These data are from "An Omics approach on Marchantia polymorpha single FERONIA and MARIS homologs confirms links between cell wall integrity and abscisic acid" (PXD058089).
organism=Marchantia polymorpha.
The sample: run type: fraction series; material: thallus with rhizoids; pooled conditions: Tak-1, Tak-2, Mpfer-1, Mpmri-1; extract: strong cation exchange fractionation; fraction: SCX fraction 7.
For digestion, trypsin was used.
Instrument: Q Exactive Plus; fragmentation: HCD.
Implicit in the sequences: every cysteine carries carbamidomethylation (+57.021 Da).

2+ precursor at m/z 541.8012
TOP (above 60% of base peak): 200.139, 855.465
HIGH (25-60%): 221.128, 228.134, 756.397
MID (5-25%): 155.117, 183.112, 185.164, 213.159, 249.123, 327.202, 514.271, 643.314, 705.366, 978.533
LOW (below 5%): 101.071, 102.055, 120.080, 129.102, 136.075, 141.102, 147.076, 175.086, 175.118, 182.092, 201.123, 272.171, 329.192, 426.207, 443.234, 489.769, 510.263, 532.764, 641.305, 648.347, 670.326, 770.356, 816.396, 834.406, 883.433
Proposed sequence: NIVLEANGPR - 99%
Calculated monoisotopic mass: 1081.5880 Da | Precursor mass error: -0.1 ppm | Share of listed intensity explained: 76% | Bonds covered: 8 of 9 | Protein match: EF-hand domain-containing protein (AXG93_1847s1380, A0A176VIC0) | Protein's organism: Marchantia polymorpha | Observed mass: 1081.588 Da
Labelled peaks:
* 175.12 = y1
* 272.17 = y2
* 329.19 = y3
* 443.23 = y4
* 514.27 = y5
* 643.31 = y6
* 756.40 = y7
* 855.47 = y8
* 228.13 = b2
* 327.20 = b3
* 426.21 = y4-NH3
* 249.12 = y5-NH3^2
* 200.14 = a2
* 185.16 = int. IV-CO
* 213.16 = int. IV
* 102.06 = imm. E